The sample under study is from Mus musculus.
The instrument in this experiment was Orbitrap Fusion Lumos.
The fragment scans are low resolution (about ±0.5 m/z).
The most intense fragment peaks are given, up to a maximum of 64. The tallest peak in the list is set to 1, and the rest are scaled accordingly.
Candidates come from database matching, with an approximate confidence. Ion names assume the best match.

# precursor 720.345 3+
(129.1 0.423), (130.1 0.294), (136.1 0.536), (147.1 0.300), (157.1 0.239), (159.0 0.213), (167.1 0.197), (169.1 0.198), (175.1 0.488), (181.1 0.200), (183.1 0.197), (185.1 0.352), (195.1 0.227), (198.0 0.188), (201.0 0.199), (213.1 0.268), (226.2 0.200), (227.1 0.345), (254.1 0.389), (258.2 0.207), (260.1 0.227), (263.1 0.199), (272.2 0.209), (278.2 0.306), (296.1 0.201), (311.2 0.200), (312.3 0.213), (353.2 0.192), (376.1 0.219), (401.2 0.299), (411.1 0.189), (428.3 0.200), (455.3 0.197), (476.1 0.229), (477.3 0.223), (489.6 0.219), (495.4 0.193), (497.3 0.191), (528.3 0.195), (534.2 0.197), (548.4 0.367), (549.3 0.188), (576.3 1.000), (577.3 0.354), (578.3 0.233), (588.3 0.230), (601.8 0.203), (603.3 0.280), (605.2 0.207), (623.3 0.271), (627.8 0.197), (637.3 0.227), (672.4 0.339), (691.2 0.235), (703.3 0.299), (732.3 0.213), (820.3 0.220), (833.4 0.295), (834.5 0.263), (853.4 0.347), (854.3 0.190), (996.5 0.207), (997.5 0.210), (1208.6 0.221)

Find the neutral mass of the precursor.
Computed: 2158.013 Da. Method: (m/z − 1.00728) × 3.

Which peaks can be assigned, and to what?
b5 (576.3), Y immonium (136.1), y1 (175.1), a1 (129.1), b2 (254.1), a5 (548.4), b5 iso1 (577.3), b8-H3PO4 (853.4), y3 (401.2), y7 (833.4), y5 (603.3), y1-H2O (157.1), y10 (1208.6), y6 (732.3), y8 (996.5), a2 (226.2), b8-H3PO4 iso1 (854.3)

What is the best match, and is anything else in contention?
RPPPQPPT[Phospho]PDYTESDILR - confident

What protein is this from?
SH2 domain-containing adapter protein D (Shd, O88834), residues 15 to 32.